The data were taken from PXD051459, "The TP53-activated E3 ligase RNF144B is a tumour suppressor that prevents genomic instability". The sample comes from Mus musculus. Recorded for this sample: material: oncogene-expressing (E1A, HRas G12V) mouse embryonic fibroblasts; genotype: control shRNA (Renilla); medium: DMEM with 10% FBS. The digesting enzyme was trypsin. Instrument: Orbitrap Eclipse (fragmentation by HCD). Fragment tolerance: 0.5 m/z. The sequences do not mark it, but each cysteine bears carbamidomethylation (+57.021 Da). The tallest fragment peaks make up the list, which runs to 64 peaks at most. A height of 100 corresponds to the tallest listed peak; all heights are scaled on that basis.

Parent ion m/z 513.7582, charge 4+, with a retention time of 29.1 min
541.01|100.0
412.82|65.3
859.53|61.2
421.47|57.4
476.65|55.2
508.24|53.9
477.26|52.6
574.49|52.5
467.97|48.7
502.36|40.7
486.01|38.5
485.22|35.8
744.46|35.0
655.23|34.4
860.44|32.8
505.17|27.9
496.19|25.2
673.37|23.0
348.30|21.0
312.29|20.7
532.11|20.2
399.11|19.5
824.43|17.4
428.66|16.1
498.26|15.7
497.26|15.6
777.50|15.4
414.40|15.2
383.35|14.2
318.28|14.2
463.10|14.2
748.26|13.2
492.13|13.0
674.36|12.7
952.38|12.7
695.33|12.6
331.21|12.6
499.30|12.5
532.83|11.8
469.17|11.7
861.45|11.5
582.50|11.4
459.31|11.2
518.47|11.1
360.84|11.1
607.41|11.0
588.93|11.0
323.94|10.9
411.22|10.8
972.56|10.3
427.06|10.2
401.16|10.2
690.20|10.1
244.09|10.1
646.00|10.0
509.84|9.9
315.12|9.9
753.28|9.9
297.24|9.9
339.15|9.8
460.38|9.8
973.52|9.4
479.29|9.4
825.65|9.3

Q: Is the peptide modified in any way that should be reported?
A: Negative.

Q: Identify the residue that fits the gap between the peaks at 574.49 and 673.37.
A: They sit 98.88 apart, and that matches valine (V) (residue mass 99.07).

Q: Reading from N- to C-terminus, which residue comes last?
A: Lysine, written K.

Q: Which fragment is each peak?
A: 331.21 (y(3)), 574.49 (y(5)), 673.37 (y(6)), 744.46 (y(7)), 859.53 (y(8)), 972.56 (y(9)), 695.33 (b(6)), 348.30 (b(6)^2), 824.43 (b(7)), 412.82 (b(7)^2), 952.38 (b(8)), 476.65 (b(8)^2), 541.01 (b(9)^2), 655.23 (b(11)^2), 646.00 (b(11)-H2O^2), 674.36 (y(6) M+1), 860.44 (y(8) M+1)

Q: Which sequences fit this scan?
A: REHASNEQQLDAVNEAIK
Conf.: confident, 99%